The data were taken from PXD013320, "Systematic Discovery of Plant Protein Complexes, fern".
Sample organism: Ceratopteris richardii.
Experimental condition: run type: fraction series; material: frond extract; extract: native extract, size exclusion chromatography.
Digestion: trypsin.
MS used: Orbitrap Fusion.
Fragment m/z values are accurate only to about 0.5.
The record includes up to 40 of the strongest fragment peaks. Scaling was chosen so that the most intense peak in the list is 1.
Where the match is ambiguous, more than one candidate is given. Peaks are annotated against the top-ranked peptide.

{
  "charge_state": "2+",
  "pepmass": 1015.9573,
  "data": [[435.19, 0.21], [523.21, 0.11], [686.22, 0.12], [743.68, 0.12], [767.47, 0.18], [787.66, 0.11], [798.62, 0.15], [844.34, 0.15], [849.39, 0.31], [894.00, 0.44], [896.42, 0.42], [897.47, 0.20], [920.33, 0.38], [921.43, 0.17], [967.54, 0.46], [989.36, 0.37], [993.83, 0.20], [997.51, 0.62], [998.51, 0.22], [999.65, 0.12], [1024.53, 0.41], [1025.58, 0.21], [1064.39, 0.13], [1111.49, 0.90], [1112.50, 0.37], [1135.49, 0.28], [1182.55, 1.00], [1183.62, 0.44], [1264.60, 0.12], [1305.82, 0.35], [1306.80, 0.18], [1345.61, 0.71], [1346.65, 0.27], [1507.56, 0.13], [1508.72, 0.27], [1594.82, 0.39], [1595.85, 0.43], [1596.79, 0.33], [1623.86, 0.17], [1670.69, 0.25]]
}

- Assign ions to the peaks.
  523.21 -> b4, 686.22 -> b5, 767.47 -> y6, 849.39 -> b6, 894.00 -> y15++, 896.42 -> y7, 897.47 -> y7 M+1, 920.33 -> b7, 921.43 -> b7 M+1, 967.54 -> y8, 989.36 -> b8-H2O, 1024.53 -> y9, 1025.58 -> y9 M+1, 1064.39 -> b9, 1111.49 -> y10, 1112.50 -> y10 M+1, 1135.49 -> b10, 1182.55 -> y11, 1183.62 -> y11 M+1, 1264.60 -> b11, 1345.61 -> y12, 1346.65 -> y12 M+1, 1507.56 -> b13, 1508.72 -> y13, 1623.86 -> y14, 1670.69 -> b14

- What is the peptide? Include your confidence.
  MIYDYYASGAEDQYTLK
Confidence: 99%
Lower-ranked matches: none in contention

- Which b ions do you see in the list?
  b4, b5, b6, b7, b9, b10, b11, b13 and b14.

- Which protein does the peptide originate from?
  (S)-2-hydroxy-acid oxidase (KP509_03G078000, A0A8T2V498), residues 22 to 38.